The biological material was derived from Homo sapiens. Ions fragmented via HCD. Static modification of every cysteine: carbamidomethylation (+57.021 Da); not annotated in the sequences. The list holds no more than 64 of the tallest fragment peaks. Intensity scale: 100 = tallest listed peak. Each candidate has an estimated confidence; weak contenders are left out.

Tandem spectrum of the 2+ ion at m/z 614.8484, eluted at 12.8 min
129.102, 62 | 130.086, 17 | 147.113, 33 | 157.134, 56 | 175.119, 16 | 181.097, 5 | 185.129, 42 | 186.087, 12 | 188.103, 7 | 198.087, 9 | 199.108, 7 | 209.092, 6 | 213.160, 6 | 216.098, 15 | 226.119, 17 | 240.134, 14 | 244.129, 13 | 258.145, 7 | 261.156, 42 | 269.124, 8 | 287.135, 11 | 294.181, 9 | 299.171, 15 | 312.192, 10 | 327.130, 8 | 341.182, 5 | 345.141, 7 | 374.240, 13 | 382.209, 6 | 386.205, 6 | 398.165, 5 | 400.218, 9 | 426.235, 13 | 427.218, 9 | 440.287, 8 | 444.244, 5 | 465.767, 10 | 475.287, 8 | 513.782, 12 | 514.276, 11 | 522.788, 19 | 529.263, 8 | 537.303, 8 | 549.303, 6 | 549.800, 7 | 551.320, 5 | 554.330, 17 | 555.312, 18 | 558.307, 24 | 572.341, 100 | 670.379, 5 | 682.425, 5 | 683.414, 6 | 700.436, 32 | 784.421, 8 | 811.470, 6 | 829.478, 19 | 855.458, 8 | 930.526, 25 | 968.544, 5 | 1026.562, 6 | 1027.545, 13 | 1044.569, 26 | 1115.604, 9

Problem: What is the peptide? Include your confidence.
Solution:
1) LANTEKPTLNK - firm

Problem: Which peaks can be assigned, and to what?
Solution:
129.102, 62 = y1-H2O | 130.086, 17 = y1-NH3 | 147.113, 33 = y1 | 157.134, 56 = a2 | 175.119, 16 = ? | 181.097, 5 = int PT-H2O | 185.129, 42 = b2 | 186.087, 12 = int AN | 188.103, 7 = int NT-CO | 198.087, 9 = int NT-H2O | 199.108, 7 = int PT | 209.092, 6 = ? | 213.160, 6 = ? | 216.098, 15 = int NT | 226.119, 17 = ? | 240.134, 14 = int EK-H2O | 244.129, 13 = y2-NH3 | 258.145, 7 = int EK | 261.156, 42 = y2 | 269.124, 8 = int ANT-H2O | 287.135, 11 = int ANT | 294.181, 9 = int PTL-H2O | 299.171, 15 = b3 | 312.192, 10 = int PTL | 327.130, 8 = int NTE-H2O | 341.182, 5 = ? | 345.141, 7 = int NTE | 374.240, 13 = y3 | 382.209, 6 = b4-H2O | 386.205, 6 = ? | 398.165, 5 = ? | 400.218, 9 = b4 | 426.235, 13 = int PTLN | 427.218, 9 = ? | 440.287, 8 = int KPTL | 444.244, 5 = ? | 465.767, 10 = y8^2+ | 475.287, 8 = y4 | 513.782, 12 = y9-H2O^2+ | 514.276, 11 = y9-NH3^2+ | 522.788, 19 = y9^2+ | 529.263, 8 = b5 | 537.303, 8 = ? | 549.303, 6 = y10-H2O^2+ | 549.800, 7 = y10-H2O^2+ isotope | 551.320, 5 = ? | 554.330, 17 = y5-H2O | 555.312, 18 = y5-NH3 | 558.307, 24 = y10^2+ | 572.341, 100 = y5 | 670.379, 5 = ? | 682.425, 5 = y6-H2O | 683.414, 6 = y6-NH3 | 700.436, 32 = y6 | 784.421, 8 = ? | 811.470, 6 = y7-H2O | 829.478, 19 = y7 | 855.458, 8 = b8 | 930.526, 25 = y8 | 968.544, 5 = b9 | 1026.562, 6 = y9-H2O | 1027.545, 13 = y9-NH3 | 1044.569, 26 = y9 | 1115.604, 9 = y10

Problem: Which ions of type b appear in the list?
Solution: b2, b3, b4, b5, b8 and b9.

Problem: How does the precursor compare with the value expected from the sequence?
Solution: Since the calculated m/z is 614.8484, the error works out to 0.0 ppm.